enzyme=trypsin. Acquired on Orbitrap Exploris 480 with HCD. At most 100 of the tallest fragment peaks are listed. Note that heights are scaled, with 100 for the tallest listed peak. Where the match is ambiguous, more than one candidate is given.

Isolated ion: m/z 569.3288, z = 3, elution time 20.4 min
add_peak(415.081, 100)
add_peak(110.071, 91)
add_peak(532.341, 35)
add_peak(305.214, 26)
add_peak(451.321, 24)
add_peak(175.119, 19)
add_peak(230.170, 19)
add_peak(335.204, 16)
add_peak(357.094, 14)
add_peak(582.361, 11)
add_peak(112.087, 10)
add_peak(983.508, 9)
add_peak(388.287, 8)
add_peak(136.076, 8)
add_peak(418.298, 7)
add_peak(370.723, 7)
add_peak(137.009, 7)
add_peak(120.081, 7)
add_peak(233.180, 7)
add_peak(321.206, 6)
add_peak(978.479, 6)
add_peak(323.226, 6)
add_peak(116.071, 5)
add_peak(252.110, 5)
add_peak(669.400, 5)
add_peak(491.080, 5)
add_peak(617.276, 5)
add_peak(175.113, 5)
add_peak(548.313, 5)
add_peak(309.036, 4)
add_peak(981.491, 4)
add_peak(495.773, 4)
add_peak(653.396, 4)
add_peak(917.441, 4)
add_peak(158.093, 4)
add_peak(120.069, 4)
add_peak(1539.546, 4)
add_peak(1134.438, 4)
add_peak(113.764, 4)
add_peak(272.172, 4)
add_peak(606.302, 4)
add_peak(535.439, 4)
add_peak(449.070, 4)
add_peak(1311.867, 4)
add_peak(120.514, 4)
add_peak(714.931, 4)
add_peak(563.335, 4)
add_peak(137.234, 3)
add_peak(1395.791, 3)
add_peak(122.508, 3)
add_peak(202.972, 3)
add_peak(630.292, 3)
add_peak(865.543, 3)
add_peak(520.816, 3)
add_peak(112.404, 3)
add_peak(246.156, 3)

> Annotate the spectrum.
110.071 imm(H), 305.214 tag ion, 335.204 b3^2, 370.723 b4^2, 418.298 b1, 451.321 y1, 532.341 b2, 582.361 y2, 669.400 b3

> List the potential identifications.
[TMTpro]-LNHAQQQMK[TMTpro] (0.99)

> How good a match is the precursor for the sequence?
Calculation gives m/z 569.3270, hence an error of +3.2 ppm.

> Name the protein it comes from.
Midasin (MDN1, Q9NU22), residues 800 to 808.